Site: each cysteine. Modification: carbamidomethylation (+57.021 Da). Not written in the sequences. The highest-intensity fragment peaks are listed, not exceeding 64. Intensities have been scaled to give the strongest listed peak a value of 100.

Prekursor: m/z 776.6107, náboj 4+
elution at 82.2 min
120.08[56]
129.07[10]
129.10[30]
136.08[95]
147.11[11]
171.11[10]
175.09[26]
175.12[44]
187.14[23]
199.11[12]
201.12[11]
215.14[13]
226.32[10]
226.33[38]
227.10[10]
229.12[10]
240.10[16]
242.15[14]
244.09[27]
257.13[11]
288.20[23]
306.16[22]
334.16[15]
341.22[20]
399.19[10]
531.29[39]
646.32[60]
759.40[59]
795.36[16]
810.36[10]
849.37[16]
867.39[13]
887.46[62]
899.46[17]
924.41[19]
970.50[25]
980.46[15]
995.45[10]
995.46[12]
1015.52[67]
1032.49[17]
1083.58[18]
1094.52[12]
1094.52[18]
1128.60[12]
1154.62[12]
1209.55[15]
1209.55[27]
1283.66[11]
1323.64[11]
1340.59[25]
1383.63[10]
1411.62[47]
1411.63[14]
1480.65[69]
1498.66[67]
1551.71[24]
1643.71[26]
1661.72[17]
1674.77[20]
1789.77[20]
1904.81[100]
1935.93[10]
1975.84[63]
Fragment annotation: y1 = 175.12, y2 = 288.20, y4 = 531.29, y5 = 646.32, y6 = 759.40, y7 = 887.46, y8 = 1015.52, y9 = 1128.60, b7 = 867.39, b8 = 995.46, b9 = 1094.52, b10 = 1209.55, b11 = 1340.59, b12 = 1411.62, b13 = 1498.66, b14 = 1661.72, b15 = 1789.77, b16 = 1904.81, b17 = 1975.84, b13-H2O = 1480.65, b14-H2O = 1643.71, a12 = 1383.63, int LD-CO = 201.12, int LD = 229.12, int IQ = 242.15, int QD = 244.09, int QQ = 257.13, Y immonium = 136.08
Assignment: SELEDRHQVDMASYQDAIQQLDNELR
Conf.: 90%
Modified residues: none | Elemental formula: C128H203N39O49S | Precursor mass error: -5.7 ppm | Matched intensity: 63% | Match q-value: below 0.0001 | Organism: Rattus norvegicus | Measured neutral mass: 3102.414 Da | Stretches of unproven order: S1-H7, N23-E24

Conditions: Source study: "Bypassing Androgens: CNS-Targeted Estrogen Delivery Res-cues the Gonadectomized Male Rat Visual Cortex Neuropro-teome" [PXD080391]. Sample: Rattus norvegicus. Conditions of this sample: strain: Brown Norway; material: visual cortex; treatment: orchiectomy. Digest: trypsin. Instrument = Orbitrap Exploris 480.